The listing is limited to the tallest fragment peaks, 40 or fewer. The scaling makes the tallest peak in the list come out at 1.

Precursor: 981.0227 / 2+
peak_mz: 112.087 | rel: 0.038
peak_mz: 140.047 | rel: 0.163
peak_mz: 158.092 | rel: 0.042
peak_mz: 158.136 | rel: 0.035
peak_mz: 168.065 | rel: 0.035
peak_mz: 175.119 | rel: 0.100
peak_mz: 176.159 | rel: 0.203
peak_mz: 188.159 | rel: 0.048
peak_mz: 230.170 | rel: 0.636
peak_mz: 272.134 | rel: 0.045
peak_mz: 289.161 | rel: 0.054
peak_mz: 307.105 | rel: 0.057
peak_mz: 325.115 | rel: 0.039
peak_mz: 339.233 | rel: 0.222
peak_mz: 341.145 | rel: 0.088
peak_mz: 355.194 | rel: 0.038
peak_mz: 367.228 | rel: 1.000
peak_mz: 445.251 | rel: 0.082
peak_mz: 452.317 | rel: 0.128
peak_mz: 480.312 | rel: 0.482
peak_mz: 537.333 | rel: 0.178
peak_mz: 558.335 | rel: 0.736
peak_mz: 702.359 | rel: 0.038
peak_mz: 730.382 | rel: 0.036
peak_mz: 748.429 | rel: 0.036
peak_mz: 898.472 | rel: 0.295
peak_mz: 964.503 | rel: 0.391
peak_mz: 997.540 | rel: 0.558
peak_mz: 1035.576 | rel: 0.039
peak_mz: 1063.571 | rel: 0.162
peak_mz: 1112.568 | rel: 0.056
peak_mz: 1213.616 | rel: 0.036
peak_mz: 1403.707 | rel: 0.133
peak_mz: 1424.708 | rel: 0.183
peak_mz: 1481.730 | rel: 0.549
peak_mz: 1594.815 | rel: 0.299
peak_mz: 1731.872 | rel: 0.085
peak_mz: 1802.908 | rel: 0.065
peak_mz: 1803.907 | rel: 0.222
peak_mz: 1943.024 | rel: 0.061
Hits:
- (+229.16)-HIGPNTDVPAGDIGVGGR	very strong
Formula: C81[13C]4H138N25[15N]O27
Calculated mass: 1960.0329 Da
Precursor error: -1.1 ppm
Share of listed intensity explained: 86%
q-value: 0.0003
Protein: Glutamate dehydrogenase (NEMVEDRAFT_v1g227888, A7RFX2)
Measured neutral mass: 1960.031 Da
Identified fragments:
- 112.087: immonium R-NH3
- 158.092: y1-NH3
- 175.119: y1
- 230.170: cleaved tag
- 272.134: y3-NH3
- 289.161: y3
- 339.233: a1
- 341.145: internal PAGD
- 367.228: b1
- 445.251: y5
- 452.317: a2
- 480.312: b2
- 537.333: b3
- 558.335: y6
- 702.359: b12^2
- 730.382: y8
- 748.429: b5
- 898.472: y10
- 964.503: b7
- 997.540: y11
- 1035.576: a8
- 1063.571: b8
- 1112.568: y12
- 1213.616: y13
- 1403.707: b12
- 1424.708: y15
- 1481.730: y16
- 1594.815: y17

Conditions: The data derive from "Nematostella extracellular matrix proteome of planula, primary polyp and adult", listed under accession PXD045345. The sample was obtained from Nematostella vectensis. The sample: material: decellularized mesoglea (extracellular matrix). Digestion of the proteins employed trypsin. Run on Q Exactive.